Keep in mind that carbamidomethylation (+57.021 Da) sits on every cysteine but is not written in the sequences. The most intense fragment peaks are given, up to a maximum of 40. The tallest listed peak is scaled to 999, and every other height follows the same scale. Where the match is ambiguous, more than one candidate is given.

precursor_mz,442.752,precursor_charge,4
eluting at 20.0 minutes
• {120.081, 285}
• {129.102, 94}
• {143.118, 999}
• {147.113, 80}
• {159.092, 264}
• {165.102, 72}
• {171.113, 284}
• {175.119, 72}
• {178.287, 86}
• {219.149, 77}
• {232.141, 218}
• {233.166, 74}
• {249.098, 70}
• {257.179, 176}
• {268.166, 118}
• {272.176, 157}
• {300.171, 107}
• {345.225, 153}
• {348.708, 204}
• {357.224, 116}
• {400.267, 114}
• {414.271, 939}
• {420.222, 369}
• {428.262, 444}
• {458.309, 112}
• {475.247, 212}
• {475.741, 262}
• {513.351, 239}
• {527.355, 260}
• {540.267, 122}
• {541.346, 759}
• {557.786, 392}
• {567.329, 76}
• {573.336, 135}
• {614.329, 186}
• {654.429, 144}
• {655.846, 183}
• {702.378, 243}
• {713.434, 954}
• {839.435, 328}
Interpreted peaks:
175.119 → y1+
232.141 → y2+
345.225 → y3+
458.309 → y4+
573.336 → y5+
702.378 → y6+
839.435 → y7+
420.222 → y7++
557.786 → y9++
614.329 → y10++
357.224 → b3+
428.262 → b4+
541.346 → b5+
654.429 → b6+
655.846 → b11++
475.247 → y8-H2O++
475.741 → y8-NH3++
400.267 → a4+
513.351 → a5+
143.118 → internal IG-CO
171.113 → internal IG
120.081 → Imm-F
Match: LRSALLFQHEDLIGR
Conf.: 0.99
Competing matches: none close
Formula: C79H130N24O22; Calculated mass: 1766.9792 Da; Bonds covered: 11 of 14; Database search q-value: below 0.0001; Source protein: Piwi-like protein 1 (Piwil1, Q9JMB7); Location: 146-160; Taxon: Mus musculus

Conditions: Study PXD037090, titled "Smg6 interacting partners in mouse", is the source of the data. The material is from Mus musculus. Adult mouse testis lysate in nondenaturing buffer; IP with anti-SMG6, anti-SMG7 or rabbit IgG on Dynabeads Protein G; washed; nanoLC (C18, 30 min gradient) Orbitrap MS with HCD data-dependent acquisition. Sample conditions: material: chromatoid body from testis; genotype: control (Smg6 floxed, Ngn3-Cre negative); extract: DDX4 immunoprecipitation (chromatoid body isolation). Proteins were subjected to digestion with trypsin. MS/MS on LTQ Orbitrap Elite, fragmentation by HCD.